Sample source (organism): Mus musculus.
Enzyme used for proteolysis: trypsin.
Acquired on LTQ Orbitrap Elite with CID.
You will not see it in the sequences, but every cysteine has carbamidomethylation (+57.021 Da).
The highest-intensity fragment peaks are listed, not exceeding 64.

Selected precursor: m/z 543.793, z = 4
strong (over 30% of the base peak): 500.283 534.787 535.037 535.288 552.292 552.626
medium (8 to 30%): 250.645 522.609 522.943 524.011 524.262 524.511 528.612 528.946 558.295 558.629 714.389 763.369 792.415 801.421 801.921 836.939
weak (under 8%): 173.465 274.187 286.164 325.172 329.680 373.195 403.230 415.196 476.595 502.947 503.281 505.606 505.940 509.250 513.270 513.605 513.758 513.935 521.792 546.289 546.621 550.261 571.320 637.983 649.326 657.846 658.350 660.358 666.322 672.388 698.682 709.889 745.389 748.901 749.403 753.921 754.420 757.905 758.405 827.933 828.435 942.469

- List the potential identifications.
  VHDSNIYIKPFLSSAPEVR (confident)

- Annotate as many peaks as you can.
  500.283 y4, 558.629 b15(3+) M+1, 558.295 b15(3+), 792.415 b14-H2O(2+), 250.645 y4(2+), 836.939 b15(2+), 801.921 b14(2+) M+1, 801.421 b14(2+), 714.389 b12(2+), 658.350 y6, 758.405 b13(2+) M+1, 757.905 b13(2+), 571.320 y5, 503.281 y13(3+) M+1, 505.940 b13(3+) M+1, 828.435 b15-H2O(2+) M+1, 754.420 y13(2+) M+1, 373.195 y7(2+), 657.846 b11(2+), 753.921 y13(2+), 666.322 b6, 827.933 b15-H2O(2+), 505.606 b13(3+), 502.947 y13(3+), 745.389 y7, 415.196 b7(2+), 476.595 b12(3+), 274.187 y2, 672.388 y12(2+), 329.680 y6(2+), 286.164 y5(2+), 403.230 y3, 942.469 b8, 749.403 b13-H2O(2+) M+1, 748.901 b13-H2O(2+)

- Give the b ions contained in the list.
  b6, b7, b8, b11, b12, b13, b14 and b15.

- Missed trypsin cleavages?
  None.